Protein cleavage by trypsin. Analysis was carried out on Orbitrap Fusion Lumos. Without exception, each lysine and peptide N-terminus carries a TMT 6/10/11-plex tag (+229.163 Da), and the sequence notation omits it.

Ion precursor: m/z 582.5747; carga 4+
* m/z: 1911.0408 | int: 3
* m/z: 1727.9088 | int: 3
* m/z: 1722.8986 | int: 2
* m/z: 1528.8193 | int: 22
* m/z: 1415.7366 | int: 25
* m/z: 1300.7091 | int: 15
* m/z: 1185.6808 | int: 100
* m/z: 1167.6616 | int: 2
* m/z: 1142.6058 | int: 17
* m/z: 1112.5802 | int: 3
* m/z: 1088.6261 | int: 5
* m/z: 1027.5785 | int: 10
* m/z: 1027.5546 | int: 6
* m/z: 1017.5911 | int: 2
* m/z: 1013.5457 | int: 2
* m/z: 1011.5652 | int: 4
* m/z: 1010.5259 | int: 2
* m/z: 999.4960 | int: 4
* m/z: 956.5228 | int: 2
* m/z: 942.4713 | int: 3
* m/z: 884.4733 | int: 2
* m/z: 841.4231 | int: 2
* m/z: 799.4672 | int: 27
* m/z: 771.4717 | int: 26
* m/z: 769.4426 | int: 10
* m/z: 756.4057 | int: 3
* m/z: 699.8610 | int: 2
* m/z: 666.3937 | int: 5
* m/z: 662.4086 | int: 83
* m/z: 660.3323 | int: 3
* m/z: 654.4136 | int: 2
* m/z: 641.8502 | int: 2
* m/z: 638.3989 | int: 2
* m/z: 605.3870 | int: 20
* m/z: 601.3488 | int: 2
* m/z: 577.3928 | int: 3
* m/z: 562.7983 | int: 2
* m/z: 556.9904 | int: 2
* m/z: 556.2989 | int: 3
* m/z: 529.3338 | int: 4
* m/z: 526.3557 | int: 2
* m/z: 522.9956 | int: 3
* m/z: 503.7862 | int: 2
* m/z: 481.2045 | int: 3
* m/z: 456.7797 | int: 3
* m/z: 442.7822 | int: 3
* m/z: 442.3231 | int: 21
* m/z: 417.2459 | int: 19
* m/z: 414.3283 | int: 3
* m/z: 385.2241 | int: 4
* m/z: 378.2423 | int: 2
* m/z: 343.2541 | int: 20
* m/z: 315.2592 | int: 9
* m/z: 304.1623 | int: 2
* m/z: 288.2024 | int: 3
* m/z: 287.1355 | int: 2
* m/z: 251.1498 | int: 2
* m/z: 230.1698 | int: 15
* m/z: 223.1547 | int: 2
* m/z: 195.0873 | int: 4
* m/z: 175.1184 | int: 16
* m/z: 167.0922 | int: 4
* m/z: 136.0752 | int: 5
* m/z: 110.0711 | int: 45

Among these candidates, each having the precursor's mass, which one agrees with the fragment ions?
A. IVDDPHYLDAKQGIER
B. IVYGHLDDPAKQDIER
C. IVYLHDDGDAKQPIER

Option B, IVYGHLDDPAKQDIER. Tally of matched b and y ions: 7 for A, 20 for B and 10 for C.

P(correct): 0.99
Marked peaks:
mz,ion
110.0711,imm. H
136.0752,imm. Y
167.0922,internal GH-CO
175.1184,y1+
195.0873,internal GH
223.1547,internal HL-CO
230.1698,whole tag
251.1498,internal HL
287.1355,y2-NH3+
304.1623,y2+
315.2592,a1+
343.2541,b1+
414.3283,a2+
417.2459,y3+
442.3231,b2+
456.7797,b6++
481.2045,internal HLDD
526.3557,internal PAK
562.7983,b8-H2O++
577.3928,a3+
601.3488,internal KQD
605.3870,b3+
641.8502,y9-H2O++
654.4136,internal PAKQ
660.3323,y5+
662.4086,b4+
699.8610,y10-NH3++
756.4057,y11-NH3++
769.4426,internal PAKQD
771.4717,a5+
799.4672,b5+
1017.5911,y6+
1027.5785,b7+
1088.6261,y7+
1142.6058,b8+
1167.6616,y8-H2O+
1185.6808,y8+
1300.7091,y9+
1415.7366,y10+
1528.8193,y11+
1722.8986,y13+
1911.0408,b13+